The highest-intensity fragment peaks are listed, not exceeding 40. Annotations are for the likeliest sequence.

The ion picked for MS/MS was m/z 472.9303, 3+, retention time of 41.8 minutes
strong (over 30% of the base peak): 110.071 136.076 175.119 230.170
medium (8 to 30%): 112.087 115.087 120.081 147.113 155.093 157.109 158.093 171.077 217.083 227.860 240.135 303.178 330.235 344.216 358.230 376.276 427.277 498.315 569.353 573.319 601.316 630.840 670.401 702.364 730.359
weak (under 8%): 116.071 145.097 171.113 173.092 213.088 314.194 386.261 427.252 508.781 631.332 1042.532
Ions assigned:
175.119 y1 +R
344.216 y6^2
358.230 b1 +[TMT6plex]-Q
601.316 b3 +NE
730.359 b4 +E
157.109 y1-H2O
158.093 y1-NH3
314.194 y2-NH3
427.277 y3-NH3
498.315 y4-NH3
569.353 y5-NH3
670.401 y6-NH3
1042.532 y9-NH3
330.235 a1
573.319 a3
702.364 a4
145.097 internal-TA-CO
173.092 internal-TA
112.087 Imm-R-NH3
230.170 cleaved tag
Likeliest peptide: [TMT6plex]-QNEETAALRR
Chance of being right: 0.90
PTMs: a TMT 6/10/11-plex tag on the N-terminus; Monoisotopic mass: 1415.7684 Da; Mass error: +0.5 ppm; Matched intensity: 56%; Observed mass: 1415.769 Da

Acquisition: The sample derives from Drosophila melanogaster. Experimental condition: extract: iPOND streptavidin pull-down of EdU-labelled nascent chromatin; multiplexed conditions: EdU pulse and thymidine chase replicates. The enzyme used for digestion was trypsin. Precursors were fragmented using HCD.